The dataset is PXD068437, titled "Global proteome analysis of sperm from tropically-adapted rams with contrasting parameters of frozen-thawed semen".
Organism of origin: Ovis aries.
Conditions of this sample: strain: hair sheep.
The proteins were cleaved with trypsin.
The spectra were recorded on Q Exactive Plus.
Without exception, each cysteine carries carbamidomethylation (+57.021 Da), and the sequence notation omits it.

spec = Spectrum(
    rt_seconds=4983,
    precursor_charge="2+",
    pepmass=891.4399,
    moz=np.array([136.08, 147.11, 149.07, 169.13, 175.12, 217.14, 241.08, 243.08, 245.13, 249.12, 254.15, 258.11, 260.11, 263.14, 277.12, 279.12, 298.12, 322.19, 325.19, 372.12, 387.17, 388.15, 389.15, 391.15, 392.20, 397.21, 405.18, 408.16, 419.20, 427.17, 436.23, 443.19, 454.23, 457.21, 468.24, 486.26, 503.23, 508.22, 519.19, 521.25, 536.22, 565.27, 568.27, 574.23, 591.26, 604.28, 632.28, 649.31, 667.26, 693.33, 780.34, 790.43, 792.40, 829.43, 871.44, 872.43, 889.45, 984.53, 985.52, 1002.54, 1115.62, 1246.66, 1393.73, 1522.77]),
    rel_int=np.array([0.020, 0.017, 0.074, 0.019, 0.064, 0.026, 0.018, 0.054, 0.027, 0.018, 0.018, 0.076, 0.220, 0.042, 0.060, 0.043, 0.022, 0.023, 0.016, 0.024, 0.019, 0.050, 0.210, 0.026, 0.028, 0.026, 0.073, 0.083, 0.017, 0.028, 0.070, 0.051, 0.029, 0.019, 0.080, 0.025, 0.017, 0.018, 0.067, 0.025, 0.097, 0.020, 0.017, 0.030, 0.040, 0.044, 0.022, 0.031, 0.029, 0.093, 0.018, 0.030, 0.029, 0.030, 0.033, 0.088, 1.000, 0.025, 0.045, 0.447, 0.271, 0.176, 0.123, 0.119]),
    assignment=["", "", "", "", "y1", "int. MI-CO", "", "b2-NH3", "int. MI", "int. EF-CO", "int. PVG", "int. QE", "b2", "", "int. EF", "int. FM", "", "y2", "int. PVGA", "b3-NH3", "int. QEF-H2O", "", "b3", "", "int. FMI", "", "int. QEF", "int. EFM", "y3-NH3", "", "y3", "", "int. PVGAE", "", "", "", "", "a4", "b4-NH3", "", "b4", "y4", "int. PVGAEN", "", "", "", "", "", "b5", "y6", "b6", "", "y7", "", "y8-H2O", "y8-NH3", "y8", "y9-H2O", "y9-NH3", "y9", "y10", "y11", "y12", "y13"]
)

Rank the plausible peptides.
{"MQEFMILPVGAENFR": "99%"}